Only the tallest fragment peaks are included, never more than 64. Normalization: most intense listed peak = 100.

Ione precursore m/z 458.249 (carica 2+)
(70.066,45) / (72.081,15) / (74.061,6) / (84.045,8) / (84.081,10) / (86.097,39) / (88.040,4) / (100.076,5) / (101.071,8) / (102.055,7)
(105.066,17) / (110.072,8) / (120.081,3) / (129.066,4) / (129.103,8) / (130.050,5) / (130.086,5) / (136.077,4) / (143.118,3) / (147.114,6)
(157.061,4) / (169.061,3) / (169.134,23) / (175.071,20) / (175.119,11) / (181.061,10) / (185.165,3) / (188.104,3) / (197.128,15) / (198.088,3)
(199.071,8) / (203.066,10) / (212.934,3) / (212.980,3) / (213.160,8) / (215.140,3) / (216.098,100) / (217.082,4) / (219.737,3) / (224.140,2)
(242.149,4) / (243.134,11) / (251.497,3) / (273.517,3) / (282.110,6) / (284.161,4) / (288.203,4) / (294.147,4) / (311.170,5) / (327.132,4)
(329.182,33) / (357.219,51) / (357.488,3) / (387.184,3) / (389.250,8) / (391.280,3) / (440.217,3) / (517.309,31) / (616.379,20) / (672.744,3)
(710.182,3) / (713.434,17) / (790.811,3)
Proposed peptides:
1. DSPVQTIR (confidence 99%)
Modified residues: none
Theoretical neutral mass: 914.4821 Da
Matched intensity: 57%
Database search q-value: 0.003
From protein: Alanine--glyoxylate aminotransferase 2, mitochondrial (AGXT2, Q17QF0)
Protein positions: 243-250
Taxon: Bos taurus
Precursor neutral mass: 914.483 Da
Fragment annotation: y6^2 at 357.219, imm(P) at 70.066, imm(L/I) at 86.097, int(VQT) at 329.182, y4 at 517.309, int(PV-CO) at 169.134, a2 at 175.071, y5 at 616.379, y6 at 713.434, int(PV) at 197.128, imm(V) at 72.081, y1 at 175.119, b2 at 203.066, imm(Q) at 101.071, imm(Q-NH3) at 84.045, y3 at 389.250, b3-H2O at 282.110, imm(T) at 74.061, int(VQT-H2O) at 311.170, int(SPV) at 284.161, y2 at 288.203, a1 at 88.040, int(TI) at 215.140

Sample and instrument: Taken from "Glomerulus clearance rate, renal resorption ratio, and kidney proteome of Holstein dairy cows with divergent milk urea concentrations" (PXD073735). Derived from Bos taurus. Sample conditions: strain: German Holstein; material: kidney cortex and medulla; medium: total mixed ration, 15% crude protein. The protein sample was treated with trypsin for digestion. Data were collected on Q Exactive HF.